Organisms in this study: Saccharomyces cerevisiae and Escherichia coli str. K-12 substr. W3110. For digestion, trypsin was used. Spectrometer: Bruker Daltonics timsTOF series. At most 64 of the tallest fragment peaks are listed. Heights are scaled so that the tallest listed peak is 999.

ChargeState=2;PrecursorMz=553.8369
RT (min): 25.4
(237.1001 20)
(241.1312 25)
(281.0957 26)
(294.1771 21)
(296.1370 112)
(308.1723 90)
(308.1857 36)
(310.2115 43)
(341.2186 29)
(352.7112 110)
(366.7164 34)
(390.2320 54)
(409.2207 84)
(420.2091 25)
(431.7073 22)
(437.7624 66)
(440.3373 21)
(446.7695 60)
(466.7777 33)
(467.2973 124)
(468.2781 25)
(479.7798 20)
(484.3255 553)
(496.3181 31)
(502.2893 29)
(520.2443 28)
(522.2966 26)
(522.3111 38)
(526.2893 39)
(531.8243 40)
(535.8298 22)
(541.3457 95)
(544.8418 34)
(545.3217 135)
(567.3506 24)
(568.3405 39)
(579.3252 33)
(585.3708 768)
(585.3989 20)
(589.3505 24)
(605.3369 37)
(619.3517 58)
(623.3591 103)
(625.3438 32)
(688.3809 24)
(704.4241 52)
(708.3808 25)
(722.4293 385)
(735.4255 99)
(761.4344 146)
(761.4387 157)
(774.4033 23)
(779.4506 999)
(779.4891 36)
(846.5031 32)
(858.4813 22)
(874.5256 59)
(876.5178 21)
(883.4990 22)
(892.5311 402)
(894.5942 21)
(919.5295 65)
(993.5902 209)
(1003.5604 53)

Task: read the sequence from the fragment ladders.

The precursor, m/z 553.8369 with charge state 2+, has neutral mass 1105.659 Da.

y ladder from the C-terminus, baseline water + proton = 19.018:
y 484.3255: +465.3077 = a gap, not read here
y 585.3708: +101.0453 = T
y 722.4293: +137.0585 = H
y 779.4506: +57.0213 = G
y 892.5311: +113.0805 = L/I
y 993.5902: +101.0591 = T
MH+ - last y ion: 113.08 = L/I

b ladder (N-terminus first), start = proton (1.007):
b 522.2966: +521.2893 = a gap, not read here
b 623.3591: +101.0625 = T
Step from the last b ion to MH+ less water: 465.30 = a gap, not read here

Partial sequence: LTLGHT<gap 465.3077>. L stands for leucine or isoleucine, which have the same mass.

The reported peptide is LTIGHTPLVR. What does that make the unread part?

465.3077 Da is PLVR, whose residues add up to 465.306.
Its calculated mass is 1105.661 Da, and the precursor gives 1105.659.

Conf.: 99%
Ion assignments: 484.33 -> y4 | 585.37 -> y5 | 722.43 -> y6 | 779.45 -> y7 | 390.23 -> y7++ | 892.53 -> y8 | 446.77 -> y8++ | 993.59 -> y9 | 522.30 -> b5 | 623.36 -> b6 | 466.78 -> b9++ | 467.30 -> y4-NH3 | 567.35 -> y5-H2O | 568.34 -> y5-NH3 | 704.42 -> y6-H2O | 352.71 -> y6-H2O++ | 761.44 -> y7-H2O | 874.53 -> y8-H2O | 437.76 -> y8-H2O++ | 310.21 -> b3-H2O | 605.34 -> b6-H2O | 544.84 -> p-H2O++ | 545.32 -> p-NH3++ | 296.14 -> int. GHT | 308.17 -> int. IGH | 409.22 -> int. TIGH